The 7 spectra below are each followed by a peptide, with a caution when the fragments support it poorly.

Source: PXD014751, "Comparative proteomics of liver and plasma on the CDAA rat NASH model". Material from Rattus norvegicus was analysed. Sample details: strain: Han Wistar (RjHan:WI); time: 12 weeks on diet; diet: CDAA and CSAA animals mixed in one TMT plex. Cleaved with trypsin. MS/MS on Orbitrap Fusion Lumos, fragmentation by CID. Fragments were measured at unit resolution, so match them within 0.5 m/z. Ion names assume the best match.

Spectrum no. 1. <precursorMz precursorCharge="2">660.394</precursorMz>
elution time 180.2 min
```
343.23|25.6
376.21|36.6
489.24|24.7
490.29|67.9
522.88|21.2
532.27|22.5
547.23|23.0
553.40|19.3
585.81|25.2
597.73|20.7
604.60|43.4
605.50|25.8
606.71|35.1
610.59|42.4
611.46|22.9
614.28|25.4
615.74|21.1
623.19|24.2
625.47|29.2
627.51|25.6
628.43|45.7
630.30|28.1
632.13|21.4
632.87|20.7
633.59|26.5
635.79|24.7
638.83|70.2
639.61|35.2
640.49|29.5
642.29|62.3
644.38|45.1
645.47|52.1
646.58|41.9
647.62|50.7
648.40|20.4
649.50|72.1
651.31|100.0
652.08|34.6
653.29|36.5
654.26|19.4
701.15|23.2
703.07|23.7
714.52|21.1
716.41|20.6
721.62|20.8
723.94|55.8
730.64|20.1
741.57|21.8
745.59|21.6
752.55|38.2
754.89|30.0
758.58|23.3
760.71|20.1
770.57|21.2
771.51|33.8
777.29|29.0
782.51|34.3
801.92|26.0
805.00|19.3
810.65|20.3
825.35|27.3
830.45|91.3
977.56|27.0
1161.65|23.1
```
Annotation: [(343.23, "b1"), (376.21, "y1"), (489.24, "y6++"), (490.29, "y2 or b2"), (547.23, "y3"), (651.31, "precursor-H2O++"), (716.41, "y4-NH3"), (830.45, "y5"), (977.56, "y6")]
Rank 1: (tmt)-LFPWGNK(tmt) (confidence 45%); else anything else (confidence 55%)

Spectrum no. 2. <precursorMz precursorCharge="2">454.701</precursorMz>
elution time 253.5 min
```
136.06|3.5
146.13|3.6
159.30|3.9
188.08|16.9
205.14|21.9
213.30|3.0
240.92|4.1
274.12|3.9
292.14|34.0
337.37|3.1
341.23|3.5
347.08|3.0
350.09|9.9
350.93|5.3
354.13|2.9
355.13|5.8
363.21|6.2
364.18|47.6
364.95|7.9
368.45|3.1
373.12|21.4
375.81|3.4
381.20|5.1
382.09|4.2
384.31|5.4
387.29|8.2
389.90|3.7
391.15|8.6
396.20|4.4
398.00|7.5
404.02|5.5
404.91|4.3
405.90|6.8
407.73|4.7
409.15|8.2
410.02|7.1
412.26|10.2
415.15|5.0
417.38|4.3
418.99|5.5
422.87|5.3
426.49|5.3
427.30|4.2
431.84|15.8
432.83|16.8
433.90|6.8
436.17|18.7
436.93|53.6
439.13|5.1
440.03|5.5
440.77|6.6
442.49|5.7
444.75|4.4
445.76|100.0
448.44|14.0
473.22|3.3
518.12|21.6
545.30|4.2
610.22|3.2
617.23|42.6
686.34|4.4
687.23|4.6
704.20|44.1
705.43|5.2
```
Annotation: none made
Rank 1: unassigned

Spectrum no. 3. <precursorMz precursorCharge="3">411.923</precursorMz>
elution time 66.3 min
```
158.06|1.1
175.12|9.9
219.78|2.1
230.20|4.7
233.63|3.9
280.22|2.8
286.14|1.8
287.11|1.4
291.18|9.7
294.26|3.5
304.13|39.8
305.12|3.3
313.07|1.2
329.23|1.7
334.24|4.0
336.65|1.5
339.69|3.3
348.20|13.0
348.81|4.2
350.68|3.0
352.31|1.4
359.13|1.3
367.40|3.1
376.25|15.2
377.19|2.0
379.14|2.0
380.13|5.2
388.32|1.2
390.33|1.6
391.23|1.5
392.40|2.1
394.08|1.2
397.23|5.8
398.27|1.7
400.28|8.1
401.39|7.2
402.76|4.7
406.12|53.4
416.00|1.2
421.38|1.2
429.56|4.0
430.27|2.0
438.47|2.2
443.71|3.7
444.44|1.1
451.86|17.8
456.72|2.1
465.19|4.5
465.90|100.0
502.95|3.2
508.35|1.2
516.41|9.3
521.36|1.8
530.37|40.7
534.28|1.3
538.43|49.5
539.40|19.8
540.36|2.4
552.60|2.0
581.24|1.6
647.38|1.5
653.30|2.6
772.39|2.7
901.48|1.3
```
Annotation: none made
Rank 1: unidentified

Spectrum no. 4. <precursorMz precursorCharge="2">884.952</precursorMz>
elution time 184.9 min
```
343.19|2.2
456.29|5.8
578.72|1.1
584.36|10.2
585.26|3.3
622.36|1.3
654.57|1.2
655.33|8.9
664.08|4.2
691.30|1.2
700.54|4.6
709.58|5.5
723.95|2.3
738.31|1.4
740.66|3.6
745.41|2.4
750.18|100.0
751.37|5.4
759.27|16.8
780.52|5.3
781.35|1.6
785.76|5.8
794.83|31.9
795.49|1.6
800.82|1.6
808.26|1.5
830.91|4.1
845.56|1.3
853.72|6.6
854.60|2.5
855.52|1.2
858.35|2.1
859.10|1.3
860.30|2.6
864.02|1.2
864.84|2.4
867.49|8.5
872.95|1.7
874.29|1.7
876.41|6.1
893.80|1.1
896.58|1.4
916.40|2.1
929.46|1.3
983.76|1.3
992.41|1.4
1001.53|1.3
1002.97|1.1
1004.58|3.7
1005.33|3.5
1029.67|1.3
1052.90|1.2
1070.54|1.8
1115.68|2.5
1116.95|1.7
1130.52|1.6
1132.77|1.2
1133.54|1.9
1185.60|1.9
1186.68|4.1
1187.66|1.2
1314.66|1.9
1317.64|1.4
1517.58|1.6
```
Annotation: none made
Rank 1: none found

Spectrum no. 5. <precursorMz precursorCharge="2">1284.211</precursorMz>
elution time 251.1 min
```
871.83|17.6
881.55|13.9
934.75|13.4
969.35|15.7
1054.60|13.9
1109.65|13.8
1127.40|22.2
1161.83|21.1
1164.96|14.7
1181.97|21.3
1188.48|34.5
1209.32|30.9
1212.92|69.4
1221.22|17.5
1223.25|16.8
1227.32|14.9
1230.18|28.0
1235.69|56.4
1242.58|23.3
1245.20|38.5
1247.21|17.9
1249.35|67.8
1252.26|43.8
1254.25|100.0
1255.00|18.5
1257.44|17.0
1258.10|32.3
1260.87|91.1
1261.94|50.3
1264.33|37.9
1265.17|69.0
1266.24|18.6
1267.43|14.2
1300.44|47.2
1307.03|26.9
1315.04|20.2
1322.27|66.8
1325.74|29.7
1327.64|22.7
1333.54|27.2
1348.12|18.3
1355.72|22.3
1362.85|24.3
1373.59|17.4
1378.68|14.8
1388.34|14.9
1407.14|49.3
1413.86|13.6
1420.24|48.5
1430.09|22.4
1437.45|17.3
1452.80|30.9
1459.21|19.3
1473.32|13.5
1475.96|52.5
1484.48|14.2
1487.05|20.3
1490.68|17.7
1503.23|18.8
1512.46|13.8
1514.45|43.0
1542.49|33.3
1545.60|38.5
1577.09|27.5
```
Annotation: none made
Rank 1: none found

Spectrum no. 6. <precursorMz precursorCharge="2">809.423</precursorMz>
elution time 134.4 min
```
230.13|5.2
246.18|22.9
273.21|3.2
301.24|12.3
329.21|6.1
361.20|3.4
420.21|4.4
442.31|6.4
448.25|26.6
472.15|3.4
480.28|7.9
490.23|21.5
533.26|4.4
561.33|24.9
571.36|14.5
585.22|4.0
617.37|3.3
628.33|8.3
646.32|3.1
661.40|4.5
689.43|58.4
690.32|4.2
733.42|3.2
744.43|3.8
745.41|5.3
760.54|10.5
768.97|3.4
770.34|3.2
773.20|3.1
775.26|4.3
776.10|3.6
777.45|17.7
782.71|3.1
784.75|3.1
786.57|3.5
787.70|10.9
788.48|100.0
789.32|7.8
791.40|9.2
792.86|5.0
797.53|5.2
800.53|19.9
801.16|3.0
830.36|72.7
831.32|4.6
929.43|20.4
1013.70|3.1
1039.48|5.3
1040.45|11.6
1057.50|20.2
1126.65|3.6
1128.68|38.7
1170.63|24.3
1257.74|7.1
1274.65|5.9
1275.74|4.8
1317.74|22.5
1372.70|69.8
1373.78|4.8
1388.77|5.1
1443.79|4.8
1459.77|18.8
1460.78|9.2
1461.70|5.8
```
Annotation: none made
Rank 1: not identified

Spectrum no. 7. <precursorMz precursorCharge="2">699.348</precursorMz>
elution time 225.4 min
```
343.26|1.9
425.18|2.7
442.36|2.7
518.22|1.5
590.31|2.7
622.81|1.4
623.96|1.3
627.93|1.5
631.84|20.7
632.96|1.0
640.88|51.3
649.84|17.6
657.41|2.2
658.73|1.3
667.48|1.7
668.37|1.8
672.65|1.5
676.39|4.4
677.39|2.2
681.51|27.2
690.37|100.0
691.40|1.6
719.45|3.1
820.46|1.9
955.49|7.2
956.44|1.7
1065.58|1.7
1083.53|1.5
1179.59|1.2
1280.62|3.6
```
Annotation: none made
Rank 1: unidentified